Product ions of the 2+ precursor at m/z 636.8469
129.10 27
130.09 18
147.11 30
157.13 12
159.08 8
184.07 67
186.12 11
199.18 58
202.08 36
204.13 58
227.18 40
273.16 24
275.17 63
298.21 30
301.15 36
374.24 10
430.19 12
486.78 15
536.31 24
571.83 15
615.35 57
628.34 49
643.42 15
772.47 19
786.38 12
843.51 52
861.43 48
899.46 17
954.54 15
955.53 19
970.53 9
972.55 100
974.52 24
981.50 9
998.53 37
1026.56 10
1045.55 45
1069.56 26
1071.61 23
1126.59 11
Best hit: (+43.01)-SAVEAERLVAGK (99%)
PTMs: carbamylation on the N-terminus
Monoisotopic mass: 1271.6834 Da
Mass error: -3.2 ppm
Intensity explained: 71%
Protein match: Dolichyl-diphosphooligosaccharide--protein glycosyltransferase subunit 1 (RPN1, P04843)
Position in protein: 565-576
Taxon: Homo sapiens
Residues whose order the peaks leave open: none
Ions assigned: {"y9": 972.55, "b2-H2O": 184.07, "y3": 275.17, "y2": 204.13, "y8": 843.51, "parent-NH3++": 628.34, "b9": 998.53, "b3": 301.15, "b2": 202.08, "y1": 147.11, "y1-H2O": 129.10, "b10": 1069.56, "y10++": 536.31, "a3": 273.16, "y10": 1071.61, "y7": 772.47, "y1-NH3": 130.09, "b8": 899.46, "y11++": 571.83, "y9-H2O": 954.54, "y9++": 486.78, "y6": 643.42, "b7": 786.38, "b4": 430.19, "y2-H2O": 186.12, "b11": 1126.59, "y4": 374.24, "b9-NH3": 981.50, "a9": 970.53}

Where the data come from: Organism of origin: Homo sapiens. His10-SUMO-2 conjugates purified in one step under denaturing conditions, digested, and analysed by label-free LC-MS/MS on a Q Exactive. Sample details: strain: U2OS; treatment: hydroxyurea; time: 24 h; extract: His10-SUMO-2 conjugate purification (denaturing). Peptides were produced with trypsin as the protease. Fragmentation by HCD.